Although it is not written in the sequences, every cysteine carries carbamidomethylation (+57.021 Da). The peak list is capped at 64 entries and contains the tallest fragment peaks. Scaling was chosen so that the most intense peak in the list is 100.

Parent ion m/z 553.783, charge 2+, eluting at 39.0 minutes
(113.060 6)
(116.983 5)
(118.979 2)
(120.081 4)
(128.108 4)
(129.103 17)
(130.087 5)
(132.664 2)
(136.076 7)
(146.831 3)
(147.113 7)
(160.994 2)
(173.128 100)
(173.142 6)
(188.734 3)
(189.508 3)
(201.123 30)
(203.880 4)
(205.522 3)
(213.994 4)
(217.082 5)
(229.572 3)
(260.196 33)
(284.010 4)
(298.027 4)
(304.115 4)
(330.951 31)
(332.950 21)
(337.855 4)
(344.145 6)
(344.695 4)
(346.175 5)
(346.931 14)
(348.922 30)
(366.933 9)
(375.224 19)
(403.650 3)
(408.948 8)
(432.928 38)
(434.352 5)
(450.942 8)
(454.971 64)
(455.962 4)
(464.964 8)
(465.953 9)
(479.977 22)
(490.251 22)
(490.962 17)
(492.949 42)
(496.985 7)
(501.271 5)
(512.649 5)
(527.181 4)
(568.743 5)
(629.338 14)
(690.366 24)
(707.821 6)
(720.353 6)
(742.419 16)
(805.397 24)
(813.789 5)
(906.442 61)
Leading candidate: SLTDSLN(+0.98)DIK
Match confidence: secure, 99%
PTMs: deamidation on N7
Elemental formula: C46H79N11O20
Bonds covered: 7 of 9
Protein match: Protein lin-9 homolog (LIN9, Q5TKA1)
Location: 490-499
Observed mass: 1105.551 Da
Order not shown by the fragments: S1-L2, S5-L6
Fragment annotation:
y1-H2O 129.103
y1-NH3 130.087
y1 147.113
a2 173.128
b2 201.123
y2 260.196
int. TDS 304.115
int. LN(+0.98)D 344.145
y3 375.224
y4 490.251
y6 690.366
y7 805.397
y8 906.442

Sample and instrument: This sample is of Homo sapiens origin. The proteins had been digested by trypsin. The method of fragmentation was HCD.